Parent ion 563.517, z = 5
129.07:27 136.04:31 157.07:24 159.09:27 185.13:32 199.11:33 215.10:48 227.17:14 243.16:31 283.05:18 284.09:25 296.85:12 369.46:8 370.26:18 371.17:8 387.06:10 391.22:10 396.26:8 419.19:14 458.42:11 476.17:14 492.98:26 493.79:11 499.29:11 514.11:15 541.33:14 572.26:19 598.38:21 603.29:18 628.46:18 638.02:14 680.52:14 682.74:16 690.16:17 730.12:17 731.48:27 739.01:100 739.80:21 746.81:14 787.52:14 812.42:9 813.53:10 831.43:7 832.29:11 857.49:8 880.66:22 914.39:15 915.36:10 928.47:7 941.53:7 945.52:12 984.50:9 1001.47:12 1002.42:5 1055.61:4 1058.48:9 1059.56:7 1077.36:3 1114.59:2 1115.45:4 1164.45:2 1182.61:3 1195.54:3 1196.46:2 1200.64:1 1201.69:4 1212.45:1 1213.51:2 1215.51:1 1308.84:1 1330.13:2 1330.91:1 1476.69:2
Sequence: LELETVKAVAPWPALHININKAEEK
Conf.: secure, 99%
Could also be: nothing close
PTMs: none
Formula: C129H209N33O37
Calculated mass: 2812.5487 Da
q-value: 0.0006
Observed mass: 2812.549 Da
Order taken from the database: L1-E2, L3-T5, V6-K7, A8-A10, P13-A14, I19-K21, A22-K25
Fragment ions:
y1-H2O 129.07
imm W 159.09
a2 215.10
b2 243.16
y4 476.17
y10++ 598.38
y13-H2O++ 730.12
y13++ 739.01
b7 813.53
y7 831.43
y14++ 832.29
y15++ 880.66
y8-NH3 928.47
y8 945.52
y18++ 1001.47
y9 1058.48
y9 iso1 1059.56
y20++ 1114.59
y10 1195.54
y10 iso1 1196.46
y11 1308.84
y13 1476.69

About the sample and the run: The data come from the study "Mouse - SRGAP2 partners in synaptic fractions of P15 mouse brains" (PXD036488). The material is from Mus musculus. Sample details: strain: Swiss; material: brain synaptic membrane fraction; time: postnatal day 15; extract: co-immunoprecipitation, on-bead tryptic digest. Protein digestion was performed with trypsin. The instrument was Orbitrap Fusion, and the fragmentation method was HCD. Fragments were measured at unit resolution, so match them within 0.5 m/z.